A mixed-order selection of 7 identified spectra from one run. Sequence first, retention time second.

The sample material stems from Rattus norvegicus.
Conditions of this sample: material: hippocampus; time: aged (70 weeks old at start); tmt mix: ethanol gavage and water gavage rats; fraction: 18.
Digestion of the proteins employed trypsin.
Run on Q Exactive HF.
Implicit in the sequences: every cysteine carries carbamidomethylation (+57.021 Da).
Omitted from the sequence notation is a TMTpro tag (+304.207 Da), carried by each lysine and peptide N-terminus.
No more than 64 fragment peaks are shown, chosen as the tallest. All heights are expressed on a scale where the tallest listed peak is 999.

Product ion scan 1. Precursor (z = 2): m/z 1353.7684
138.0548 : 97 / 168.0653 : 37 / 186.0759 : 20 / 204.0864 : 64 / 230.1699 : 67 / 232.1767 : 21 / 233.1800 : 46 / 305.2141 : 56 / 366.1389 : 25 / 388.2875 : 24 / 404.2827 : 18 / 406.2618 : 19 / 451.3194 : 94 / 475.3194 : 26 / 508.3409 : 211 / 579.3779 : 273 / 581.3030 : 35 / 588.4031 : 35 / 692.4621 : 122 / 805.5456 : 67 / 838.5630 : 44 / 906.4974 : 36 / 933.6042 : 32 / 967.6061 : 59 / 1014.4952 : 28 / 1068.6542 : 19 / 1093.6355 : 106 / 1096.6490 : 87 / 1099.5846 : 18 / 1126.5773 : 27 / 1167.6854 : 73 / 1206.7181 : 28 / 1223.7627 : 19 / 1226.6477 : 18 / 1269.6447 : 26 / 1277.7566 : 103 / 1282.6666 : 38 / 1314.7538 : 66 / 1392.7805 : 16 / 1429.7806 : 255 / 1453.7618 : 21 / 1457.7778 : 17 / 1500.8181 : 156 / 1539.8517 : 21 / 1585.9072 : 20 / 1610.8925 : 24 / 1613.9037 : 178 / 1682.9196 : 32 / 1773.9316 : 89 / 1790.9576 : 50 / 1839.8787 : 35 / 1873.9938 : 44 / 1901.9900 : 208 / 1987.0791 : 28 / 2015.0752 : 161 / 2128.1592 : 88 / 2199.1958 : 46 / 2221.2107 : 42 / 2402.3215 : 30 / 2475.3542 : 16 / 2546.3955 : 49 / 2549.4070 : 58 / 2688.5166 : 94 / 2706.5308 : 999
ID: TKEEAFDAICQLIAGK, 0.99
Fragment ions: {"cleaved tag": 305.2141, "b1": 406.2618, "y1": 451.3194, "y2": 508.3409, "y3": 579.3779, "y4": 692.4621, "y5": 805.5456, "b2": 838.5630, "y6": 933.6042, "b3": 967.6061, "a4": 1068.6542, "y7": 1093.6355, "b4": 1096.6490, "b5": 1167.6854, "y8": 1206.7181, "y9": 1277.7566, "b6": 1314.7538, "y10": 1392.7805, "b7": 1429.7806, "b8": 1500.8181, "y11": 1539.8517, "a9": 1585.9072, "y12": 1610.8925, "b9": 1613.9037, "b10": 1773.9316, "a11": 1873.9938, "b11": 1901.9900, "a12": 1987.0791, "b12": 2015.0752, "b13": 2128.1592, "b14": 2199.1958, "precursor": 2706.5308}
RT (min): 93.1

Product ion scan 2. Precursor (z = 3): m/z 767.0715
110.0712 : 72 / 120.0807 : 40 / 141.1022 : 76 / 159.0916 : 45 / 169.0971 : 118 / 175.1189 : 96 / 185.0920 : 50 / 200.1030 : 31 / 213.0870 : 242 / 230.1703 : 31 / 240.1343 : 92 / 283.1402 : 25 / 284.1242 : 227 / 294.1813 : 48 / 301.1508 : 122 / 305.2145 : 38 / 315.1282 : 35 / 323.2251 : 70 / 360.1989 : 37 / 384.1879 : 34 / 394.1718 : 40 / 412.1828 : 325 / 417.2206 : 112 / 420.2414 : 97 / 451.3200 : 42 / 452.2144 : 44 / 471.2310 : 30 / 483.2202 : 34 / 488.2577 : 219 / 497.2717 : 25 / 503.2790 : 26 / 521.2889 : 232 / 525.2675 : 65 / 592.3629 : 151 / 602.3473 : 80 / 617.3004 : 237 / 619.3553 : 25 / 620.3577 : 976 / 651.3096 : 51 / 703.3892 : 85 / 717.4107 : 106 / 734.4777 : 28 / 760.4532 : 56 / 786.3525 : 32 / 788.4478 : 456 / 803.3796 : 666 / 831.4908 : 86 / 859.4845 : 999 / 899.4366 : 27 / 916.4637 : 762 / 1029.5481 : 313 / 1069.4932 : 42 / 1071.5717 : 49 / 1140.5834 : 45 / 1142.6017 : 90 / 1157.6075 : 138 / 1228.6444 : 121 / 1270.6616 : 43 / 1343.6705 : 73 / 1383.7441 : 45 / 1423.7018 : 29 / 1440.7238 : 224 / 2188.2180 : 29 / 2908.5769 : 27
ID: DTVPAAPDAQILWEAGGQR, 0.99
Fragment ions: {"internal PA-CO": 141.1022, "immonium W": 159.0916, "internal PA": 169.0971, "y1": 175.1189, "internal PD-CO": 185.0920, "internal AQ": 200.1030, "internal PD": 213.0870, "internal PAA": 240.1343, "internal APD": 284.1242, "cleaved tag": 305.2145, "internal DAQ": 315.1282, "y3": 360.1989, "internal PDAQ": 412.1828, "y4": 417.2206, "b1": 420.2414, "internal PAAPD": 452.2144, "y5-NH3": 471.2310, "y5": 488.2577, "b2-H2O": 503.2790, "b2": 521.2889, "internal PDAQI": 525.2675, "a3": 592.3629, "b3-H2O": 602.3473, "y6": 617.3004, "b3": 620.3577, "b4": 717.4107, "a5": 760.4532, "y7-NH3": 786.3525, "b5": 788.4478, "y7": 803.3796, "a6": 831.4908, "b6": 859.4845, "y8-NH3": 899.4366, "y8": 916.4637, "y9": 1029.5481, "b8": 1071.5717, "y10-NH3": 1140.5834, "b9": 1142.6017, "y10": 1157.6075, "y11": 1228.6444, "b10": 1270.6616, "y12": 1343.6705, "b11": 1383.7441, "y13-NH3": 1423.7018, "y13": 1440.7238}
RT (min): 79.4

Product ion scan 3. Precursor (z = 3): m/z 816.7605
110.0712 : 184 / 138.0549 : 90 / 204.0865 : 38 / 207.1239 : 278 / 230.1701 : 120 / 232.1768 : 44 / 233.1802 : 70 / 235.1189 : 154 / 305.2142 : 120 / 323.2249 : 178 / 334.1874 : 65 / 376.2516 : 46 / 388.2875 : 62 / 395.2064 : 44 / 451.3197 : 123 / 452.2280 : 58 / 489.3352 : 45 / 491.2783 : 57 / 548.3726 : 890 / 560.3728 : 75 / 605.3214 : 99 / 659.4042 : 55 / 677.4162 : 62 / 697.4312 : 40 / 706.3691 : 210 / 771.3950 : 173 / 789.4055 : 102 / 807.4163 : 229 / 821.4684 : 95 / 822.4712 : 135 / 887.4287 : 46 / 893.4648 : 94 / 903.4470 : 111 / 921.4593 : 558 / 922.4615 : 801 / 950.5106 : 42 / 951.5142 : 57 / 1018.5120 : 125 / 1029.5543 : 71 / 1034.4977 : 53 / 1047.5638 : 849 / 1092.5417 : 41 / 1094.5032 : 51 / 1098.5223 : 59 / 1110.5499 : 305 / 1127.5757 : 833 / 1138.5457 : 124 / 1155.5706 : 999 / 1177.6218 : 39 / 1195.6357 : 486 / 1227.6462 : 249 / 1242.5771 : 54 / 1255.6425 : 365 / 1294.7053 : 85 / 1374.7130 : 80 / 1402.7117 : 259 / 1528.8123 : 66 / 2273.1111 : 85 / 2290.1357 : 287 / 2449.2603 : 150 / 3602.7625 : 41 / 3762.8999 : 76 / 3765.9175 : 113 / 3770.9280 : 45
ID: GEGGTTNPHVFPEGSEPK, 0.99
Fragment ions: {"immonium H": 110.0712, "internal PH-CO": 207.1239, "internal PH": 235.1189, "cleaved tag": 305.2142, "internal PHV": 334.1874, "y1": 451.3197, "b2": 491.2783, "y2": 548.3726, "b4": 605.3214, "y3-H2O": 659.4042, "y3": 677.4162, "b5": 706.3691, "b6-H2O": 789.4055, "b6": 807.4163, "y5": 821.4684, "a7": 893.4648, "b7-H2O": 903.4470, "b7": 921.4593, "y6": 950.5106, "b8": 1018.5120, "y7-H2O": 1029.5543, "y7": 1047.5638, "a9": 1127.5757, "b9-NH3": 1138.5457, "b9": 1155.5706}
RT (min): 42.5

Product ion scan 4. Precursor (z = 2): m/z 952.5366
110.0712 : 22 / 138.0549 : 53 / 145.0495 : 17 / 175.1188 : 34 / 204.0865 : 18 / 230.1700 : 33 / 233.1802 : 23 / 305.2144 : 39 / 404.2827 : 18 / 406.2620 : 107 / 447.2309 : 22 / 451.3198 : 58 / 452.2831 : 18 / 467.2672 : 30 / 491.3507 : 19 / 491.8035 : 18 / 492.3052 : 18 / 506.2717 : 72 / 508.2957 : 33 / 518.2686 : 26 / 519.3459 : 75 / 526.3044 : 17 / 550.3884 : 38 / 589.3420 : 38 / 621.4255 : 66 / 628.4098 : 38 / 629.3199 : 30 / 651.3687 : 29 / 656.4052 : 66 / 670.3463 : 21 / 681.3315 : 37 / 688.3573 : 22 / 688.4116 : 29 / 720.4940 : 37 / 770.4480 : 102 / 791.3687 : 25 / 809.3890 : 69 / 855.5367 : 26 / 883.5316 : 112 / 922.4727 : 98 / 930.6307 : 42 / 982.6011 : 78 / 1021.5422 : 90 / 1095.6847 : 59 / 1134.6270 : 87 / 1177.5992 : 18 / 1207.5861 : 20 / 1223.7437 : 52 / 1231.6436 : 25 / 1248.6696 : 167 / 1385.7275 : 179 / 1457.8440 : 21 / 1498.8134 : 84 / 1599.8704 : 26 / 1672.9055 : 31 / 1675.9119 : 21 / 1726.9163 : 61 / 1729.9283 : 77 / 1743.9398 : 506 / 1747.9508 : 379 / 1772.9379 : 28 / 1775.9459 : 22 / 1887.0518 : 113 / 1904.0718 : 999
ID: TLHNLVIQYASQGR, 0.99
Fragment ions: {"immonium H": 110.0712, "y1": 175.1188, "cleaved tag": 305.2144, "b1": 406.2620, "y4": 447.2309, "a2": 491.3507, "y5": 518.2686, "b2": 519.3459, "a3": 628.4098, "b3": 656.4052, "y6": 681.3315, "b4": 770.4480, "y7": 809.3890, "a5": 855.5367, "b5": 883.5316, "y8": 922.4727, "b6": 982.6011, "y9": 1021.5422, "b7": 1095.6847, "y10": 1134.6270, "b8": 1223.7437, "y11-NH3": 1231.6436, "y11": 1248.6696, "y12": 1385.7275, "b10": 1457.8440, "y13": 1498.8134, "precursor": 1904.0718}
RT (min): 57.8

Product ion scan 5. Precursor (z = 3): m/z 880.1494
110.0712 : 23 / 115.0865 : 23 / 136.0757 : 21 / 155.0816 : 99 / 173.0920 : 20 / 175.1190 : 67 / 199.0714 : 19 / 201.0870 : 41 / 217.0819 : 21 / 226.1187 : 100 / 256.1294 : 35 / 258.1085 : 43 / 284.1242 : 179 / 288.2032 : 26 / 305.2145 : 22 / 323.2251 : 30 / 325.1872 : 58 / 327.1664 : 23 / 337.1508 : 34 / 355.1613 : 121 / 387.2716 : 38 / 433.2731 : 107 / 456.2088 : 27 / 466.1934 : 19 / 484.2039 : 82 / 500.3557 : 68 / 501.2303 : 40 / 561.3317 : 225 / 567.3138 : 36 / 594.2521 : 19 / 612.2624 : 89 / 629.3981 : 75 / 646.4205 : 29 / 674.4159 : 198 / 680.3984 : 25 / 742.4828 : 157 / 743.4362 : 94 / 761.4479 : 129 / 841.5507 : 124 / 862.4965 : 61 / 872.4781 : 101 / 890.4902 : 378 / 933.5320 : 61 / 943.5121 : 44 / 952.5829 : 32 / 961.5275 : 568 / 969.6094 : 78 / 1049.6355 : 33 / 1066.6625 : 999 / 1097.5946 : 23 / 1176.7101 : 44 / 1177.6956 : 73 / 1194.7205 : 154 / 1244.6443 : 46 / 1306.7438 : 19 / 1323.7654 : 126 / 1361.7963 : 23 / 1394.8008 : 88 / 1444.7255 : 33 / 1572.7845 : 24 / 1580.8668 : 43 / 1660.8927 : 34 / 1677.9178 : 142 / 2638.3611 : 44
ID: QQLSEAPGEAEQPQVLEIVLR, 0.99
Fragment ions: {"internal PG": 155.0816, "internal EA-CO": 173.0920, "y1": 175.1190, "internal SE-H2O": 199.0714, "internal EA": 201.0870, "internal SE": 217.0819, "internal QP": 226.1187, "internal EQ": 258.1085, "internal PGE": 284.1242, "y2": 288.2032, "cleaved tag": 305.2145, "internal PQV": 325.1872, "internal EQP-H2O": 337.1508, "internal EQP": 355.1613, "y3": 387.2716, "b1": 433.2731, "internal PGEAE": 484.2039, "y4": 500.3557, "b2": 561.3317, "internal PQVLE": 567.3138, "internal PGEAEQ": 612.2624, "y5": 629.3981, "a3": 646.4205, "b3": 674.4159, "internal PQVLEI": 680.3984, "y6": 742.4828, "b4-H2O": 743.4362, "b4": 761.4479, "y7": 841.5507, "a5": 862.4965, "b5-H2O": 872.4781, "b5": 890.4902, "a6": 933.5320, "b6-H2O": 943.5121, "y8-NH3": 952.5829, "b6": 961.5275, "y8": 969.6094, "y9-NH3": 1049.6355, "y9": 1066.6625, "b8-H2O": 1097.5946, "y10-H2O": 1176.7101, "y10-NH3": 1177.6956, "y10": 1194.7205, "b9": 1244.6443, "y11-NH3": 1306.7438, "y11": 1323.7654, "y12": 1394.8008, "b11": 1444.7255, "b12": 1572.7845, "y14": 1580.8668, "y15-NH3": 1660.8927, "y15": 1677.9178}
RT (min): 88.0

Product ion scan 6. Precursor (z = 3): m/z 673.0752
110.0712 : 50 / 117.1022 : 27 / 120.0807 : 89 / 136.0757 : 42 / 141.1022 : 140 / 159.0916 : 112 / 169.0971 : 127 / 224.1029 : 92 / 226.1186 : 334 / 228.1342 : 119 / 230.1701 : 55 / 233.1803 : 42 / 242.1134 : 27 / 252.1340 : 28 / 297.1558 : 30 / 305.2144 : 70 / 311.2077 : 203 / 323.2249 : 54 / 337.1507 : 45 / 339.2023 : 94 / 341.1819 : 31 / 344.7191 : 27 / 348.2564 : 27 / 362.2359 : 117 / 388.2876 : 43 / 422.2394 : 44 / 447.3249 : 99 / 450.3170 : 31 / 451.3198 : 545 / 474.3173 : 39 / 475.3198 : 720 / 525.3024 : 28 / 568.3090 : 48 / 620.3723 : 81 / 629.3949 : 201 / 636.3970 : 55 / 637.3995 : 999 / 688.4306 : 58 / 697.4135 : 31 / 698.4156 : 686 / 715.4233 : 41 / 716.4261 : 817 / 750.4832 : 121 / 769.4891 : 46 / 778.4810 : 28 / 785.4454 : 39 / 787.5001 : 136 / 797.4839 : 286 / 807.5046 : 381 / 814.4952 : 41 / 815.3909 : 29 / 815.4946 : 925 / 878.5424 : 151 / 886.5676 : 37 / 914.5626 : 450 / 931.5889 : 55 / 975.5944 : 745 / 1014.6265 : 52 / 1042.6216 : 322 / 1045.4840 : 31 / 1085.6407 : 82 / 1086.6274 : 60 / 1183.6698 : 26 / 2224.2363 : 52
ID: GLPGSVVQPAGIWK, 0.99
Fragment ions: {"internal PA-CO": 141.1022, "immonium W": 159.0916, "internal PA": 169.0971, "internal PGS-H2O": 224.1029, "internal QP": 226.1186, "internal VQ": 228.1342, "internal PGS": 242.1134, "internal QPA": 297.1558, "cleaved tag": 305.2144, "internal PAGI": 339.2023, "internal PGSV": 341.1819, "b1": 362.2359, "a2": 447.3249, "y1": 451.3198, "b2": 475.3198, "internal PGSVVQ": 568.3090, "y2-NH3": 620.3723, "b4": 629.3949, "y2": 637.3995, "a5": 688.4306, "b5-H2O": 698.4156, "b5": 716.4261, "y3": 750.4832, "a6": 787.5001, "b6-H2O": 797.4839, "y4": 807.5046, "b6": 815.4946, "y5": 878.5424, "a7": 886.5676, "b7": 914.5626, "y6": 975.5944, "a8": 1014.6265, "b8": 1042.6216, "y7-NH3": 1086.6274}
RT (min): 81.7

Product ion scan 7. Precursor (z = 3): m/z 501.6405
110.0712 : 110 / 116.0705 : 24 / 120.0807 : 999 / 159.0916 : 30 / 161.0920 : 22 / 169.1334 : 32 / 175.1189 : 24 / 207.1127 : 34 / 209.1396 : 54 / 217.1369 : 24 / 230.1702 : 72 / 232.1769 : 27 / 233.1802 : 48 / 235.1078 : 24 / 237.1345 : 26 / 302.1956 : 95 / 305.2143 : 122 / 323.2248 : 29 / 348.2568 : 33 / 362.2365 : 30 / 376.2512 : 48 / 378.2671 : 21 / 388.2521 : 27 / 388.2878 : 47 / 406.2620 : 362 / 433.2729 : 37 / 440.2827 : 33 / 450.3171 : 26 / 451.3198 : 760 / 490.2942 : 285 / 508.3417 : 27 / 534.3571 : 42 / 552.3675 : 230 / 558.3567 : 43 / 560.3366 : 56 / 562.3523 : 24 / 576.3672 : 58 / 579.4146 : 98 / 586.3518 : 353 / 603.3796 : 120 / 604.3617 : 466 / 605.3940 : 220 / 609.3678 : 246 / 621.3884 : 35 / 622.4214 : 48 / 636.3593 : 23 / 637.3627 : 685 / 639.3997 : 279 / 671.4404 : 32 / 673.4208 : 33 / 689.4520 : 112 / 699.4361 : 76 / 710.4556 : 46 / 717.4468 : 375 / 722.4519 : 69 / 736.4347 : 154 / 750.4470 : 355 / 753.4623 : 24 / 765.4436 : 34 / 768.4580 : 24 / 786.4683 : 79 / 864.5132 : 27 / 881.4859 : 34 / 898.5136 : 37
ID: TPTLFSTK, 0.99
Fragment ions: {"immonium F": 120.0807, "internal FS-CO": 207.1127, "internal FS": 235.1078, "cleaved tag": 305.2143, "a1": 378.2671, "b1": 406.2620, "y1": 451.3198, "y2-H2O": 534.3571, "y2": 552.3675, "a3": 576.3672, "b3-H2O": 586.3518, "b3": 604.3617, "y3-H2O": 621.3884, "y3": 639.3997, "a4": 689.4520, "b4-H2O": 699.4361, "b4": 717.4468, "y4-H2O": 768.4580, "y4": 786.4683, "b5": 864.5132}
RT (min): 63.9